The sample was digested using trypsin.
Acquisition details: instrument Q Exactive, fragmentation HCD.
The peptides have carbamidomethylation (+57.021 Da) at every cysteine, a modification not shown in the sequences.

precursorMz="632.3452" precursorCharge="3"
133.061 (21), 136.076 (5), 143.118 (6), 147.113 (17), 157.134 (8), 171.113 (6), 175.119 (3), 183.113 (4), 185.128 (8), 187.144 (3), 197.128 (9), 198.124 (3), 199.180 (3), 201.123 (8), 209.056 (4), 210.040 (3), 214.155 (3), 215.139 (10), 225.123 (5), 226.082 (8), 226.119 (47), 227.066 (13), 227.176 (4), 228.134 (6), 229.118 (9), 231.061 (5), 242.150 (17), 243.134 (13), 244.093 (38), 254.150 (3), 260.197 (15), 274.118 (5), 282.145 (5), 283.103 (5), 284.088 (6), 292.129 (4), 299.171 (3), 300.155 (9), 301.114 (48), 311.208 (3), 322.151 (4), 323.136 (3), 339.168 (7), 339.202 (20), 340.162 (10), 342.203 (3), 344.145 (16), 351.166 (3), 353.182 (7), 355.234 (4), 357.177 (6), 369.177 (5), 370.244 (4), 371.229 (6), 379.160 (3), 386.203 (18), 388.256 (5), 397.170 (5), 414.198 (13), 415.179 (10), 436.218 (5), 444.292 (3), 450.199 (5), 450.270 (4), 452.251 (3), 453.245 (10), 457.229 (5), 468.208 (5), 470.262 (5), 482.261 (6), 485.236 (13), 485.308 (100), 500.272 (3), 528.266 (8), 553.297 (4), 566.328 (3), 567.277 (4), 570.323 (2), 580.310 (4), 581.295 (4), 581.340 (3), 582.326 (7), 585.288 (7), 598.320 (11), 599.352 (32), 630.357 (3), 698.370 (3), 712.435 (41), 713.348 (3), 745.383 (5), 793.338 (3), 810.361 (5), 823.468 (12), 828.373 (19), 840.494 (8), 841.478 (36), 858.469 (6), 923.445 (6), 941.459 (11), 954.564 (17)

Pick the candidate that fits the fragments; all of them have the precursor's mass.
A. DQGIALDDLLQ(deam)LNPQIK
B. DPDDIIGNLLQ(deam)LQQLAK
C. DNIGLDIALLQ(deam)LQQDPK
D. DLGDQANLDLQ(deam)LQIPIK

A

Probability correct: 0.98
What each peak is:
143.118  GI-CO internal
147.113  y1
157.134  IA-CO internal
171.113  GI internal
185.128  IA internal
198.124  PQ-CO internal
199.180  LL-CO internal
201.123  LD-CO internal
214.155  QI-CO internal
215.139  LQ(deam)-CO internal
226.082  b2-H2O
226.119  PQ internal
227.066  b2-NH3
227.176  LL internal
228.134  LN internal
229.118  LD internal
231.061  DD internal
242.150  QI internal
243.134  LQ(deam) internal
244.093  b2
260.197  y2
283.103  b3-H2O
284.088  b3-NH3
299.171  QGI internal
300.155  ALD internal
301.114  b3
339.202  PQI internal
340.162  NPQ internal
342.203  DLL internal
344.145  LDD internal
355.234  GIAL internal
357.177  Q(deam)LN internal
370.244  y3-H2O
371.229  y3-NH3
386.203  a4
388.256  y3
397.170  b4-NH3
414.198  b4
415.179  ALDD internal
453.245  LNPQ internal
457.229  LDDL internal
468.208  b5-NH3
470.262  LQ(deam)LN internal
485.236  b5
485.308  y4
570.323  a6
580.310  b6-H2O
581.295  b6-NH3
582.326  y5-NH3
598.320  b6
599.352  y5
712.435  y6
713.348  b7
810.361  b8-H2O
828.373  b8
841.478  y7
923.445  b9-H2O
941.459  b9
954.564  y8